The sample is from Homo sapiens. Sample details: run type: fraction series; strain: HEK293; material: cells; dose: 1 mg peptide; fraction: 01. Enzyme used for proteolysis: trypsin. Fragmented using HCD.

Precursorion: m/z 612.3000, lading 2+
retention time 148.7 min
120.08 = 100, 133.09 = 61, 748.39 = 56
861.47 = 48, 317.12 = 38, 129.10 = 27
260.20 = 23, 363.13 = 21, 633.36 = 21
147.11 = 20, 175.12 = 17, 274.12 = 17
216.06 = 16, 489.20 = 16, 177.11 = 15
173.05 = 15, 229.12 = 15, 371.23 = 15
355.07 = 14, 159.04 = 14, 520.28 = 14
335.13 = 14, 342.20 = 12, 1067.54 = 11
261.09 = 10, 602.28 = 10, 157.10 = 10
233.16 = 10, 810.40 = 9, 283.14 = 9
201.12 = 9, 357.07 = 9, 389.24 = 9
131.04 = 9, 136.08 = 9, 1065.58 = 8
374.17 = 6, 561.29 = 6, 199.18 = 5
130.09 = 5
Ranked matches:
1. [+43.0058]-DGFIDLMELK - near certain
Monoisotopic mass: 1222.5904 Da | Bonds covered: 9 of 9 | Observed mass: 1222.585 Da
Explained peaks: 120.08 imm(F) | 748.39 y6 | 861.47 y7 | 129.10 y1-H2O | 260.20 y2 | 363.13 b3 | 633.36 y5 | 147.11 y1 | 216.06 b2 | 489.20 internal-DLME | 229.12 internal-ID | 371.23 y3-H2O | 159.04 b1 | 520.28 y4 | 335.13 a3 | 342.20 internal-IDL | 261.09 internal-ME | 201.12 internal-ID-CO | 389.24 y3 | 131.04 a1 | 374.17 internal-LME | 130.09 y1-NH3